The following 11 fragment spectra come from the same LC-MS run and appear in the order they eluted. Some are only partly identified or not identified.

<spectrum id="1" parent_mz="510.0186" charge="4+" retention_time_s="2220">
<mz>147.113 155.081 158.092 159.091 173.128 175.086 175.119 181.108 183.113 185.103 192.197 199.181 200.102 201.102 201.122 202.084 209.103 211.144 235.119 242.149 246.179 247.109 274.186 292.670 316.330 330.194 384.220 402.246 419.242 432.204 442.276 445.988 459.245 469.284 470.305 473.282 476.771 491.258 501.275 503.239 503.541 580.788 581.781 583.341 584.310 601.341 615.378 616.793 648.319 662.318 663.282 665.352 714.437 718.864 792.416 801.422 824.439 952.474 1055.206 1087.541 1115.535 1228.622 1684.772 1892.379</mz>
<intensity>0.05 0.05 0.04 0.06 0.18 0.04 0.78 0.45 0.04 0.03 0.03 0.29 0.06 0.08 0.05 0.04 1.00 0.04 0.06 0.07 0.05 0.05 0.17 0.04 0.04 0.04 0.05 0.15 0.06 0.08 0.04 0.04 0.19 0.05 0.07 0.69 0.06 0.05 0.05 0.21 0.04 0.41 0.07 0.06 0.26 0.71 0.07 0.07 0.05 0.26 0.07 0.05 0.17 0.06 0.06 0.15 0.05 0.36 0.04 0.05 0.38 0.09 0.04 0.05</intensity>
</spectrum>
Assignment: HAPLT[Formyl]PKEEEYLQAQVR - 70% / HAPLTPK[Formyl]EEEYLQAQVR - 15%
Too few site-determining ions to place the modification firmly.
Interpreted peaks (first sequence):
* 158.092 = y1-NH3
* 175.119 = y1
* 181.108 = a2
* 200.102 = internal-QA
* 201.122 = b4-H2O²⁺
* 209.103 = b2
* 211.144 = internal-PL
* 242.149 = internal-LQ
* 274.186 = y2
* 402.246 = y3
* 419.242 = b4
* 473.282 = y4
* 580.788 = b10²⁺
* 584.310 = y5-NH3
* 601.341 = y5
* 662.318 = b11²⁺
* 714.437 = y6
* 718.864 = b12²⁺

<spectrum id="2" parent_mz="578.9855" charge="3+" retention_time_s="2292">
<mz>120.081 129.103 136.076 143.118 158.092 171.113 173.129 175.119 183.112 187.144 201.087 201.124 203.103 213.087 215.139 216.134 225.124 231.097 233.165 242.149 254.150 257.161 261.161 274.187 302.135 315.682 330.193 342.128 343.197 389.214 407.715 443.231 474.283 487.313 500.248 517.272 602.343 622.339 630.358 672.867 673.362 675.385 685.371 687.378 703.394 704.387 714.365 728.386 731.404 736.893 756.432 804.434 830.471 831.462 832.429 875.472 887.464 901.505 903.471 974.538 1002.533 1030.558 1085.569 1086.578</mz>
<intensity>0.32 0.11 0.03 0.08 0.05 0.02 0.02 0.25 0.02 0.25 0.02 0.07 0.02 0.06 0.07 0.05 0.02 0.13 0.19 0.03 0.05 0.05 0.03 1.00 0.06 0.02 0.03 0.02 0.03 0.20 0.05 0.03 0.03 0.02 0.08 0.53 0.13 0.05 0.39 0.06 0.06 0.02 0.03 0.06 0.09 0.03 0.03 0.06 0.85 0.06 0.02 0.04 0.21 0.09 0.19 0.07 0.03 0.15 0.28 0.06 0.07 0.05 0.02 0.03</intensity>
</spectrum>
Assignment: FLQTEAVTLQDVRGR with an M+2 precursor - 70%
Interpreted peaks:
* 120.081 = Imm-F
* 158.092 = y1-NH3
* 175.119 = y1
* 233.165 = a2
* 261.161 = b2
* 389.214 = b3
* 487.313 = y4
* 602.343 = y5
* 622.339 = y11²⁺
* 672.867 = y12²⁺
* 673.362 = y12²⁺ 13C
* 728.386 = y13-NH3²⁺
* 736.893 = y13²⁺

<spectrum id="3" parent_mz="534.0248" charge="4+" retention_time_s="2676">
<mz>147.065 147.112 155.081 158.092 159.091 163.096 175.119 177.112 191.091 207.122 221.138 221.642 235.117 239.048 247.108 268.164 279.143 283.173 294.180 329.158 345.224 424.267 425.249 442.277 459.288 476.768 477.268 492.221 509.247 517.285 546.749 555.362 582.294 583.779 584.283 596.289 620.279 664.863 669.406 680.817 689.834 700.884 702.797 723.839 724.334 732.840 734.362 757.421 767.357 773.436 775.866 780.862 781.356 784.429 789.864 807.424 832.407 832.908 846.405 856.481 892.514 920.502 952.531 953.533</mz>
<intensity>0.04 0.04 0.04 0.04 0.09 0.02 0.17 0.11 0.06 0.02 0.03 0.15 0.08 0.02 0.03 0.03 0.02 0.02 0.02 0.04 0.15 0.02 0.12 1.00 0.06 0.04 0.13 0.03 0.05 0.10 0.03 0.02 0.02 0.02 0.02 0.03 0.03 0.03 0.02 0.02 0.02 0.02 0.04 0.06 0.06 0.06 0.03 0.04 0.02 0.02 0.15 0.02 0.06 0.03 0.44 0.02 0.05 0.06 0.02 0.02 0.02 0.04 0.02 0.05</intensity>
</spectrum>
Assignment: no confident match

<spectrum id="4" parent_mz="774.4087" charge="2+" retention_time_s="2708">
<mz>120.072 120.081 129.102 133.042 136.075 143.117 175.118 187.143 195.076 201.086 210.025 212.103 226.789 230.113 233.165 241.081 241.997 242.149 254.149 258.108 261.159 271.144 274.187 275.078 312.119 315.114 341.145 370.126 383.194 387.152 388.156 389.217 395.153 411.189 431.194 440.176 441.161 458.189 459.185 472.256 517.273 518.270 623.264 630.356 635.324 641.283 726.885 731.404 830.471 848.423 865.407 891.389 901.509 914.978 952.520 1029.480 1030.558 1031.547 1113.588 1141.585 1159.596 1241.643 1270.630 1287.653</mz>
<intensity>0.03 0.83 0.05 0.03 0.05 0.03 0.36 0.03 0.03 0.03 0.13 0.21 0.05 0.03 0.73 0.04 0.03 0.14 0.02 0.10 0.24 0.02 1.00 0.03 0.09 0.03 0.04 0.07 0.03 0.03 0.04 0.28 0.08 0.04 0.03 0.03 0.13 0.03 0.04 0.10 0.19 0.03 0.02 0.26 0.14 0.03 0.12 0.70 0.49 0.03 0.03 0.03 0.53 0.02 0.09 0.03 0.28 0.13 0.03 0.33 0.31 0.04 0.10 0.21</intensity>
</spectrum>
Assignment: FLQT[Formyl]EAVTLQDVR - 90%
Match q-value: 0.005
Interpreted peaks:
* 120.081 = Imm-F
* 175.118 = y1
* 201.086 = internal-EA
* 230.113 = internal-QT[Formyl]-CO
* 233.165 = a2
* 242.149 = internal-LQ
* 258.108 = internal-QT[Formyl]
* 261.159 = b2
* 274.187 = y2
* 387.152 = internal-QT[Formyl]E
* 389.217 = b3
* 458.189 = internal-QT[Formyl]EA
* 517.273 = y4
* 630.356 = y5
* 635.324 = y11-H2O²⁺
* 731.404 = y6
* 830.471 = y7
* 901.509 = y8
* 1030.558 = y9
* 1031.547 = b9
* 1141.585 = b10-H2O
* 1159.596 = b10
* 1270.630 = y11-NH3
* 1287.653 = y11

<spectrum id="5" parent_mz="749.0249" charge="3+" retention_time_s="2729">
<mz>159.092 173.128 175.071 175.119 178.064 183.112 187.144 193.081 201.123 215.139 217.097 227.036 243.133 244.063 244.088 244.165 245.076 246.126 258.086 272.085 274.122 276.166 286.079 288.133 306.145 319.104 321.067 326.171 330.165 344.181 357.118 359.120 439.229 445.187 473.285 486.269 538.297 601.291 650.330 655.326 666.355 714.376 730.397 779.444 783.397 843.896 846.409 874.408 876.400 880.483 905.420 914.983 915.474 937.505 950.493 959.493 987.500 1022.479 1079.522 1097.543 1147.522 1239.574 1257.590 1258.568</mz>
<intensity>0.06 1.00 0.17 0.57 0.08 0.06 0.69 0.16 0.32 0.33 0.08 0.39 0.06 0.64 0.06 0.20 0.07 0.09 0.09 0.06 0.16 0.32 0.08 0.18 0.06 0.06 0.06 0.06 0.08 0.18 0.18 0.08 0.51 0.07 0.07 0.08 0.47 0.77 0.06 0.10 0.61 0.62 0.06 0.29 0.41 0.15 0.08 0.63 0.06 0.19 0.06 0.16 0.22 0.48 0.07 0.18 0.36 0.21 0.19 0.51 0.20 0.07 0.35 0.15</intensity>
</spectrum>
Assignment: RSIEDIC[Carbamidomethyl]LC[Carbamidomethyl]C[Carbamidomethyl]GTLQVYTR with an M+1 precursor - 99%
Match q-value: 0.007
Interpreted peaks:
* 173.128 = internal-SI-CO
* 175.119 = y1
* 183.112 = internal-SI-H2O
* 187.144 = internal-TL-CO
* 201.123 = internal-SI
* 215.139 = internal-TL
* 243.133 = internal-IE
* 245.076 = internal-ED
* 246.126 = internal-IC[Carbamidomethyl]-CO
* 274.122 = internal-IC[Carbamidomethyl]
* 276.166 = y2
* 319.104 = internal-C[Carbamidomethyl]GT
* 321.067 = internal-C[Carbamidomethyl]C[Carbamidomethyl]
* 330.165 = internal-SIE
* 439.229 = y3
* 486.269 = b4
* 538.297 = y4
* 601.291 = b5
* 666.355 = y5
* 714.376 = b6
* 779.444 = y6
* 846.409 = a7
* 874.408 = b7
* 880.483 = y7
* 937.505 = y8
* 959.493 = a8
* 987.500 = b8
* 1079.522 = y9-H2O
* 1097.543 = y9
* 1147.522 = b9
* 1239.574 = y10-H2O

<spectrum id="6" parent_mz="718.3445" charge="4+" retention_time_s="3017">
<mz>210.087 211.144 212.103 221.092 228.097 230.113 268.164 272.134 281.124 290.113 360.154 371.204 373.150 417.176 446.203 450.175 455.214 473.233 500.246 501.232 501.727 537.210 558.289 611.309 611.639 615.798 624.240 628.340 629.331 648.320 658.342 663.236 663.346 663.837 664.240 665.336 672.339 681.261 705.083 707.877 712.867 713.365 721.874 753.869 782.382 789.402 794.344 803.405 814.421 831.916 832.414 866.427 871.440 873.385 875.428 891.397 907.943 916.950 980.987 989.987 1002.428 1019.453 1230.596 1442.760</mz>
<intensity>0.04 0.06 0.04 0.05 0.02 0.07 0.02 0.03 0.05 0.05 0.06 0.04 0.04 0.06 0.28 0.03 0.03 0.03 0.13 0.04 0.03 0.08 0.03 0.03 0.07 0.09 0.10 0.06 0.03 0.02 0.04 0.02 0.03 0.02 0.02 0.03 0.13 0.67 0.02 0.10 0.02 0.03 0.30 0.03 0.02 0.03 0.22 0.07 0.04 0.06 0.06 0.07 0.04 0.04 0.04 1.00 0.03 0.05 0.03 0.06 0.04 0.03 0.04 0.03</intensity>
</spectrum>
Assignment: RDVEKWGPFDLVYGSTQPLGSSC[Carbamidomethyl]DR with an M+1 precursor - 99%
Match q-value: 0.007
Interpreted peaks:
* 211.144 = internal-PL
* 212.103 = internal-TQ-H2O
* 221.092 = internal-YG
* 230.113 = internal-TQ
* 268.164 = internal-PLG
* 272.134 = b2
* 360.154 = internal-PFD
* 371.204 = b3
* 417.176 = internal-GPFD
* 446.203 = y8²⁺
* 450.175 = y3
* 500.246 = b4
* 501.232 = y9-H2O²⁺
* 537.210 = y4
* 558.289 = b9²⁺
* 611.309 = b5-NH3
* 615.798 = b10²⁺
* 624.240 = y5
* 628.340 = b5
* 664.240 = y6-NH3
* 672.339 = b11²⁺
* 681.261 = y6
* 712.867 = b12-H2O²⁺
* 713.365 = b12-NH3²⁺
* 721.874 = b12²⁺
* 794.344 = y7
* 803.405 = b13²⁺
* 814.421 = b6
* 831.916 = b14²⁺
* 832.414 = b14²⁺ 13C
* 866.427 = b15-H2O²⁺
* 871.440 = b7
* 873.385 = y8-H2O
* 875.428 = b15²⁺
* 891.397 = y8
* 916.950 = b16-H2O²⁺
* 980.987 = b17-H2O²⁺
* 989.987 = b17²⁺
* 1002.428 = y9-NH3
* 1019.453 = y9
* 1230.596 = b10

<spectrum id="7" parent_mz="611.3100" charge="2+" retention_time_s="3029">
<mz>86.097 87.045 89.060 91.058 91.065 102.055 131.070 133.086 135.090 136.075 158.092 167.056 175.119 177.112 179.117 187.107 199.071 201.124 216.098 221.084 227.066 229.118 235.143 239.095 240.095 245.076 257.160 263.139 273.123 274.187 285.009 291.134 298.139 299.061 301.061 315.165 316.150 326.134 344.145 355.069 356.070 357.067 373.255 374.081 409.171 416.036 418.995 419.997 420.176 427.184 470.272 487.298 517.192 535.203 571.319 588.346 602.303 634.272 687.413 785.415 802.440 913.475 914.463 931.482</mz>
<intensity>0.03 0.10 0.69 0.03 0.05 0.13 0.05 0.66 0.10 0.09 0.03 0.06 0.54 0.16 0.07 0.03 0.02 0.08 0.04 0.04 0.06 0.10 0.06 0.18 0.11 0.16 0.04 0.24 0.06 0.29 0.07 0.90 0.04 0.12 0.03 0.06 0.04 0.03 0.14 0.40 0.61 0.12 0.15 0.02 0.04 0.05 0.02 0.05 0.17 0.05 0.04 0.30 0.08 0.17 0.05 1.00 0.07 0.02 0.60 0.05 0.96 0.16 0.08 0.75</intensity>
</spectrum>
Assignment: [Formyl]-YVEDVTNVVR - 80%
Interpreted peaks:
* 102.055 = Imm-E
* 136.075 = Imm-Y
* 158.092 = y1-NH3
* 175.119 = y1
* 201.124 = internal-VT
* 216.098 = internal-TN
* 227.066 = internal-ED-H2O
* 229.118 = internal-VE
* 245.076 = internal-ED
* 257.160 = y2-NH3
* 263.139 = a2
* 273.123 = b2-H2O
* 274.187 = y2
* 291.134 = b2
* 298.139 = internal-DVT-H2O
* 315.165 = internal-VTN
* 316.150 = internal-DVT
* 326.134 = internal-VED-H2O
* 344.145 = internal-VED
* 373.255 = y3
* 420.176 = b3
* 470.272 = y4-NH3
* 487.298 = y4
* 517.192 = b4-H2O
* 535.203 = b4
* 571.319 = y5-NH3
* 588.346 = y5
* 602.303 = precursor-H2O²⁺
* 634.272 = b5
* 687.413 = y6
* 785.415 = y7-NH3
* 802.440 = y7
* 913.475 = y8-H2O
* 914.463 = y8-NH3
* 931.482 = y8

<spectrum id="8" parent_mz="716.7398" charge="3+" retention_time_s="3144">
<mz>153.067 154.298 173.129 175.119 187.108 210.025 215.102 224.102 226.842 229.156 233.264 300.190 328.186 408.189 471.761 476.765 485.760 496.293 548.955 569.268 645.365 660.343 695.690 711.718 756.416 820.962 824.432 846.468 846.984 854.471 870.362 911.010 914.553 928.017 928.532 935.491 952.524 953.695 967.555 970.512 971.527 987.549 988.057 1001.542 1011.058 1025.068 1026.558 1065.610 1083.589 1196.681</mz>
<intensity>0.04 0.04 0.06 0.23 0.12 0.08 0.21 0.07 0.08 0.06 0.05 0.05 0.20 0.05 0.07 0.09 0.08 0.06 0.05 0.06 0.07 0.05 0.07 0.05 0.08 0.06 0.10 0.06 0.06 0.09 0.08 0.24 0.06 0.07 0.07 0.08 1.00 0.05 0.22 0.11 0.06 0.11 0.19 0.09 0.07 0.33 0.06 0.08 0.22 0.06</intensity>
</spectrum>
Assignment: no reliable match

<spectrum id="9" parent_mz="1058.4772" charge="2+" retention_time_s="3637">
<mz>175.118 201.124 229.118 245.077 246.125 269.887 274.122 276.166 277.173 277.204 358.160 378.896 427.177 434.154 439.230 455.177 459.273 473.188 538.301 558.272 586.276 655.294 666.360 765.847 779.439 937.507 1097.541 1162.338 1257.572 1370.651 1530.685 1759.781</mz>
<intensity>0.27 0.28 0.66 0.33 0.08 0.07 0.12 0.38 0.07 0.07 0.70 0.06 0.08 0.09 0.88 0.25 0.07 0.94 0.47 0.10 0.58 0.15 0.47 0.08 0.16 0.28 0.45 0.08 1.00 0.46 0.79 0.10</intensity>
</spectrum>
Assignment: [Formyl]-SIEDIC[Carbamidomethyl]LC[Carbamidomethyl]C[Carbamidomethyl]GTLQVYTR - 55% / S[Formyl]IEDIC[Carbamidomethyl]LC[Carbamidomethyl]C[Carbamidomethyl]GTLQVYTR - 30%
Too few site-determining ions to place the modification firmly.
Interpreted peaks (first sequence):
* 175.118 = y1
* 201.124 = a2
* 229.118 = b2
* 245.077 = internal-ED
* 246.125 = internal-IC[Carbamidomethyl]-CO
* 274.122 = internal-IC[Carbamidomethyl]
* 276.166 = y2
* 358.160 = b3
* 434.154 = internal-C[Carbamidomethyl]LC[Carbamidomethyl]
* 439.230 = y3
* 455.177 = b4-H2O
* 473.188 = b4
* 538.301 = y4
* 586.276 = b5
* 666.360 = y5
* 765.847 = y12²⁺
* 779.439 = y6
* 937.507 = y8
* 1097.541 = y9
* 1257.572 = y10
* 1370.651 = y11
* 1530.685 = y12

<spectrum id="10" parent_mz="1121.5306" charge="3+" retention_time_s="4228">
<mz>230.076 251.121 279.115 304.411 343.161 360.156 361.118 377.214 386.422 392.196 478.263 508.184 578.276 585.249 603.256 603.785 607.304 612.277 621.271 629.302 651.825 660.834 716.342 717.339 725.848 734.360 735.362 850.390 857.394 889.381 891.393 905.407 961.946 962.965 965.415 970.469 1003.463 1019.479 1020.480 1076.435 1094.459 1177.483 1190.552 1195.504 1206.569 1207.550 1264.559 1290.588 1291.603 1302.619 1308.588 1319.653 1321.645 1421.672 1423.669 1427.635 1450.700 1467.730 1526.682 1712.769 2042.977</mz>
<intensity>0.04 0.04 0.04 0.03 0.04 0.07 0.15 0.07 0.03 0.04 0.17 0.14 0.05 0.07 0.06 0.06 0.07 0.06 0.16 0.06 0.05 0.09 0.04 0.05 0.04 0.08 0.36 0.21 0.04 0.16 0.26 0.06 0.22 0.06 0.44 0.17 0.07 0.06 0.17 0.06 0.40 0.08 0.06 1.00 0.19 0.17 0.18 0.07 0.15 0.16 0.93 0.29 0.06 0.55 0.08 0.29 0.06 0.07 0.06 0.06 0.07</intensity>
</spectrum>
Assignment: QESQRPFFWIFMDNLLLTEDDQETTTR with an M+2 precursor - 90%
Interpreted peaks:
* 230.076 = internal-DN
* 251.121 = internal-FM-CO
* 279.115 = internal-FM
* 343.161 = internal-DNL
* 361.118 = internal-MDN
* 377.214 = y3
* 392.196 = internal-PFF
* 478.263 = y4
* 508.184 = internal-FMDN
* 578.276 = internal-PFFW
* 603.785 = b9²⁺
* 607.304 = y5
* 612.277 = b5-NH3
* 629.302 = b5
* 735.362 = y6
* 850.390 = y7
* 905.407 = b14-NH3²⁺
* 961.946 = b15-NH3²⁺
* 965.415 = y8
* 970.469 = b15²⁺
* 1003.463 = b8-NH3
* 1020.480 = b8
* 1094.459 = y9
* 1195.504 = y10
* 1206.569 = b9
* 1290.588 = y11-H2O
* 1302.619 = b10-NH3
* 1308.588 = y11
* 1319.653 = b10
* 1421.672 = y12

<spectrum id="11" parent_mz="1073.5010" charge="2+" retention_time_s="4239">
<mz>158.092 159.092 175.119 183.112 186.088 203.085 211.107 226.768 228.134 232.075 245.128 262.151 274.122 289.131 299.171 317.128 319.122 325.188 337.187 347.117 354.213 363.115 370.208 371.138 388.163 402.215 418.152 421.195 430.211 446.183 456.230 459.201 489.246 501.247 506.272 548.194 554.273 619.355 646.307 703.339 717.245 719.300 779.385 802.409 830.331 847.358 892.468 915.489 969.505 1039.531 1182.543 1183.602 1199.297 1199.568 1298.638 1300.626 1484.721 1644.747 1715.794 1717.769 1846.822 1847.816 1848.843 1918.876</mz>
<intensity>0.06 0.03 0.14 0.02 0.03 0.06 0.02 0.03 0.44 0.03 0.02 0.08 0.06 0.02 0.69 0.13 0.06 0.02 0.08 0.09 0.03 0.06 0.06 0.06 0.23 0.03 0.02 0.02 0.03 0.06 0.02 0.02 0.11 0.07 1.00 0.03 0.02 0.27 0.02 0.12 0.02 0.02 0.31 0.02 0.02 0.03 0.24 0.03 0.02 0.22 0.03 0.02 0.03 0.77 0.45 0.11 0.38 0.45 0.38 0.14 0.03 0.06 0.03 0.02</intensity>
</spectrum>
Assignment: INAMAC[Carbamidomethyl]WVC[Carbamidomethyl]FLC[Carbamidomethyl]LPFSR with an M+1 precursor - 99%
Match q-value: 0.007
Interpreted peaks:
* 158.092 = y1-NH3
* 159.092 = Imm-W
* 175.119 = y1
* 186.088 = internal-NA
* 203.085 = internal-AM
* 211.107 = b2-NH3
* 228.134 = b2
* 232.075 = internal-AC[Carbamidomethyl]
* 245.128 = internal-PF
* 262.151 = y2
* 274.122 = internal-LC[Carbamidomethyl]
* 299.171 = b3
* 317.128 = internal-NAM
* 319.122 = internal-C[Carbamidomethyl]W-CO
* 347.117 = internal-C[Carbamidomethyl]W
* 363.115 = internal-MAC[Carbamidomethyl]
* 388.163 = internal-NAMA
* 402.215 = a4
* 418.152 = internal-AC[Carbamidomethyl]W
* 430.211 = b4
* 446.183 = internal-C[Carbamidomethyl]WV
* 489.246 = y4-NH3
* 501.247 = b5
* 506.272 = y4
* 619.355 = y5
* 779.385 = y6
* 830.331 = b7-NH3
* 847.358 = b7
* 892.468 = y7
* 1039.531 = y8
* 1182.543 = y9-NH3
* 1199.568 = y9
* 1298.638 = y10
* 1484.721 = y11
* 1644.747 = y12
* 1715.794 = y13
* 1846.822 = y14
* 1847.816 = y14 13C

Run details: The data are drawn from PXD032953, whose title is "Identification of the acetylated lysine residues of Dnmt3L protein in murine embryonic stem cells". Species: Mus musculus. The study profiles post-translational modifications, especially lysine acetylation, of FLAG-tagged Dnmt3L immunoprecipitated from mouse embryonic stem cells. The aim is to find acetylated lysines that control Dnmt3L protein stability and the cells' developmental potential. A single gel-LC-MS/MS run is deposited. Sample conditions: strain: embryonic stem cells; material: FLAG immunoprecipitate, gel band near 50 kDa; extract: anti-FLAG immunoprecipitation, in-gel trypsin/LysC digest. The proteins underwent trypsin digestion. The instrument was Q Exactive.